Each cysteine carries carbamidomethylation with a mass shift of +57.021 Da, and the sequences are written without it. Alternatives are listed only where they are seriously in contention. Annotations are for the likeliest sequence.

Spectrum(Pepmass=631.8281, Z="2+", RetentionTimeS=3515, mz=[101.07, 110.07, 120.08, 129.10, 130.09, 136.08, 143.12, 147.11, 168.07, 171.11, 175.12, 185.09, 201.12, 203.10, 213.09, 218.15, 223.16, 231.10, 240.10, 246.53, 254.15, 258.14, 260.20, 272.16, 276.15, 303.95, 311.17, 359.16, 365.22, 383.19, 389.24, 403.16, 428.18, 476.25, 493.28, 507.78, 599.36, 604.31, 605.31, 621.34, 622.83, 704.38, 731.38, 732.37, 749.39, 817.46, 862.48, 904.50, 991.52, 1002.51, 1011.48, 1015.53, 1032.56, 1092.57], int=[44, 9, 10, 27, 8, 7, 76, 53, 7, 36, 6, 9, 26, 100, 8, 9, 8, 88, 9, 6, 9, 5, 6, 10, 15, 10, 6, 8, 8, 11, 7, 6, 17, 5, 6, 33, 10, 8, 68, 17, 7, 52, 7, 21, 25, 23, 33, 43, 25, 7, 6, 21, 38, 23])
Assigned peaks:
101.07 Imm-Q
129.10 y1-H2O
130.09 y1-NH3
147.11 y1
201.12 int SL
203.10 a2
213.09 b2-H2O
231.10 b2
258.14 y2-H2O
276.15 y2
359.16 b3
389.24 y3
428.18 b4-H2O
507.78 y9-H2O 2+
605.31 y5
622.83 precursor-H2O 2+
704.38 y6
817.46 y7
904.50 y8
1015.53 y9-NH3
1032.56 y9
ID: TEQSLVSELEK (confidence 99%)
Modifications: none
Calculated monoisotopic mass: 1261.6402 Da
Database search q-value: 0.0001
Protein: Leucine zipper protein 1 (Luzp1, Q8R4U7)
Protein's organism: Mus musculus
Precursor neutral mass: 1261.642 Da
Order not fixed by the main ion series: T1-E2, S7-E8
Probable co-eluting peptide: GLTELQQQFAK/2 at m/z 631.84, with b2 171.11, y2 218.15, b3 272.16, y3 365.22, y4 493.28, y5 621.34, y6 749.39, y7 862.48, y8 991.52, y9 1092.57

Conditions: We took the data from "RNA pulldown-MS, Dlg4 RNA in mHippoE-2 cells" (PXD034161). Origin (species): Mus musculus. Sample details: strain: mHippoE-2; material: hippocampal cell line lysate; extract: RNA pulldown, streptavidin-agarose, biotin elution. The proteins had been digested by trypsin. Instrument of acquisition: Q Exactive HF.